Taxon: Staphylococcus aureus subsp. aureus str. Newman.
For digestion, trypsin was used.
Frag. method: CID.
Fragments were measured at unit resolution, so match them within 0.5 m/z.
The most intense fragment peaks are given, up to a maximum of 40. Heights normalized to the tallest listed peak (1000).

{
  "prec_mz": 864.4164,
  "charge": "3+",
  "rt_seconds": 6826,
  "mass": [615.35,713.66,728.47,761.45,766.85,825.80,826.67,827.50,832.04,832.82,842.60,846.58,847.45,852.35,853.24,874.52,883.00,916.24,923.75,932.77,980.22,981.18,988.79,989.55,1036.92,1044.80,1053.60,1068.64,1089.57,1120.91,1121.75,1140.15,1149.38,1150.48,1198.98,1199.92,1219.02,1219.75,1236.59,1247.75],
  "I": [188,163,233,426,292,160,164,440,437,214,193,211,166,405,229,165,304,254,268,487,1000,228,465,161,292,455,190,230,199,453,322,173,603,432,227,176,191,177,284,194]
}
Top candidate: NEELEIVNNQTAFTNLYEQGEK[Label:13C(6)15N(2)] - fairly high
Modifications: a heavy SILAC label on K22; Molecular formula: C105[13C]6H171N27[15N]2O42; Theoretical neutral mass: 2590.2278 Da; Share of listed intensity explained: 27%; Bonds covered: 8 of 21; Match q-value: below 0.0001; Source protein: Phosphoribosylformylglycinamidine synthase subunit PurQ (purQ, P65904); Residues: 113-134
Peak assignments:
  615.35 b_5
  728.47 b_6
  761.45 y_6
  827.50 b_7
  874.52 y_7
  883.00 y_15++
  916.24 b_16++
  932.77 y_16++
  1089.57 y_9
  1219.02 b_21++
  1236.59 y_10